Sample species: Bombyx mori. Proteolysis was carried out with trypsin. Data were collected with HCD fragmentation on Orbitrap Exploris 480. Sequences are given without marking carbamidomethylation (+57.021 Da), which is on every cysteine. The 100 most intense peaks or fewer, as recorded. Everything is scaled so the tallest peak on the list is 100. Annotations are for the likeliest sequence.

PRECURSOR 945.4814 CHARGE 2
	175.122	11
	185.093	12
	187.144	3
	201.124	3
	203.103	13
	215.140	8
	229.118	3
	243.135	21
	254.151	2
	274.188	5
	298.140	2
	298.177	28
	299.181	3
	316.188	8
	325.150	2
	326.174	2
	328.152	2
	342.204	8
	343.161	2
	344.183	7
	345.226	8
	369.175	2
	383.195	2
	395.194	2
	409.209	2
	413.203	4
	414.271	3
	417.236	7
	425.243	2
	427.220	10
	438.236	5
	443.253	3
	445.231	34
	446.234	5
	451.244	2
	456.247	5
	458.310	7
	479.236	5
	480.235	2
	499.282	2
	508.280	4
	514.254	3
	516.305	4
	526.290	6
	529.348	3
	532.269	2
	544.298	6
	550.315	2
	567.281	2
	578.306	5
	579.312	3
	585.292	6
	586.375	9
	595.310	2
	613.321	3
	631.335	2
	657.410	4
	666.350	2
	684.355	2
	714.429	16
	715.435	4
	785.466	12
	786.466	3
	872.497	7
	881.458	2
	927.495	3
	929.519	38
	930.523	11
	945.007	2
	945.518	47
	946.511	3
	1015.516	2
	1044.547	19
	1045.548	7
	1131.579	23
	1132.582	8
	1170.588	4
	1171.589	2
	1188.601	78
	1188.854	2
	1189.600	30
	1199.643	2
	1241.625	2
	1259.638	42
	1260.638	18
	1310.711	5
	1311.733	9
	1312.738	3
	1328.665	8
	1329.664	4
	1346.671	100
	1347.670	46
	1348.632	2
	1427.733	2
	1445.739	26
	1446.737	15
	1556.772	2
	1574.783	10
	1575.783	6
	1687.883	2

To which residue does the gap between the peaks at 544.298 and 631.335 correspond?
The gap amounts to 87.037; the matching residue is serine (S) at residue mass 87.032.

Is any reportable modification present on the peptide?
None.

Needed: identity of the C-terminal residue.
R = arginine.

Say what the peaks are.
| m/z | ion |
|---|---|
| 1346.671 | y16 |
| 1188.601 | y14 |
| 1347.670 | y16 iso1 |
| 1259.638 | y15 |
| 929.519 | y11 |
| 445.231 | b4 |
| 1189.600 | y14 iso1 |
| 298.177 | b3-H2O |
| 1445.739 | y17 |
| 1131.579 | y13 |
| 243.135 | int. LE |
| 1044.547 | y12 |
| 1260.638 | y15 iso1 |
| 714.429 | y8 |
| 1446.737 | y17 iso1 |
| 203.103 | b2 |
| 185.093 | b2-H2O |
| 785.466 | y9 |
| 930.523 | y11 iso1 |
| 175.122 | y1 |
| 427.220 | b4-H2O |
| 1574.783 | y18 |
| 345.226 | y3 |
| 1328.665 | y16-H2O |
| 316.188 | b3 |
| 1132.582 | y13 iso1 |
| 342.204 | int. LEV |
| 215.140 | int. TL |
| 417.236 | a4 |
| 458.310 | y4 |
| 344.183 | int. TLE |
| 872.497 | y10 |
| 1045.548 | y12 iso1 |
| 526.290 | b5-H2O |
| 544.298 | b5 |
| 1575.783 | y18 iso1 |
| 274.188 | y2 |
| 446.234 | b4 iso1 |
| 1170.588 | y14-H2O |
| 657.410 | y7 |
| 715.435 | y8 iso1 |
| 1329.664 | y16-H2O iso1 |
| 516.305 | a5 |
| 201.124 | int. EV-CO |
| 443.253 | int. TLEV |
| 786.466 | y9 iso1 |
| 613.321 | b6-H2O |
| 299.181 | b3-H2O iso1 |
| 229.118 | int. EV |
| 187.144 | int. TL-CO |
| 529.348 | y5 |
| 684.355 | b7-H2O |
| 631.335 | b6 |
| 1427.733 | y17-H2O |
| 1241.625 | y15-H2O |
| 1171.589 | y14-H2O iso1 |
| 326.174 | int. TLE-H2O |
| 1556.772 | y18-H2O |

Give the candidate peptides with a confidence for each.
TTLEVSAGSDGSAGAGALAVR
Posterior probability: 0.99

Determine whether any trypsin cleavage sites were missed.
None present.